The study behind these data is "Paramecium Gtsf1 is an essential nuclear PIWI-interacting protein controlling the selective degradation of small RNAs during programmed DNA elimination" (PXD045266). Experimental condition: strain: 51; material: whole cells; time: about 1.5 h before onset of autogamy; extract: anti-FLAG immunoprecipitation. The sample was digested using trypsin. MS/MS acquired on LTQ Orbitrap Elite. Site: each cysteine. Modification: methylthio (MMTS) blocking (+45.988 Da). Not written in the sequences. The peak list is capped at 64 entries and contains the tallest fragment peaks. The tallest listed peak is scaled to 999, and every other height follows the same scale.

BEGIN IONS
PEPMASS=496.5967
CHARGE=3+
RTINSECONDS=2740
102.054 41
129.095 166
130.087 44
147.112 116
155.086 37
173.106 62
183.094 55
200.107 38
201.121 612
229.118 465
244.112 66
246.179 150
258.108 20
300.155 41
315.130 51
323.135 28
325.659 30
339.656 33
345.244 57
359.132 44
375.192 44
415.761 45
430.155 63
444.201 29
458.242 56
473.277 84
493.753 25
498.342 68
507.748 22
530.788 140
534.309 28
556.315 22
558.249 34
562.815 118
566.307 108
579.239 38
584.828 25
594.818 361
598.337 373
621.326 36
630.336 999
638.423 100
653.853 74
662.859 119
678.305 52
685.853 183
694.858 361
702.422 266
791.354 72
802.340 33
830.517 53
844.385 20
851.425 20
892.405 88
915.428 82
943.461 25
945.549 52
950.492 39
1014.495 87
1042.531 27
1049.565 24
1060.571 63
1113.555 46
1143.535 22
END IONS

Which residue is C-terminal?
K, that is, lysine.

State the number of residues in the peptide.
It has 14 residues.

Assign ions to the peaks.
y1 (147.112); y2 (246.179); y6 (702.422); y7 (830.517); y7 2+ (415.761); y8 (945.549); y8 2+ (473.277); y9 (1060.571); y9 2+ (530.788); y10 2+ (566.307); y11 2+ (594.818); y12 2+ (630.336); y13 2+ (694.858); b2 (229.118); b3 (300.155); b11 (1143.535); y1-NH3 (130.087); y6-CH4SO (638.423); y10-CH4SO 2+ (534.309); y11-CH4SO 2+ (562.815); y12-CH4SO 2+ (598.337); y12-H2O 2+ (621.326); y13-CH4SO 2+ (662.859); y13-H2O 2+ (685.853); a2 (201.121); int EAG (258.108); int AGAD (315.130); int PM[Oxidation]IVV (556.315); E immonium (102.054)

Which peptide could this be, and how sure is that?
VEAGADDKPM[Oxidation]IVVK, high

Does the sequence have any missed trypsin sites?
No missed sites.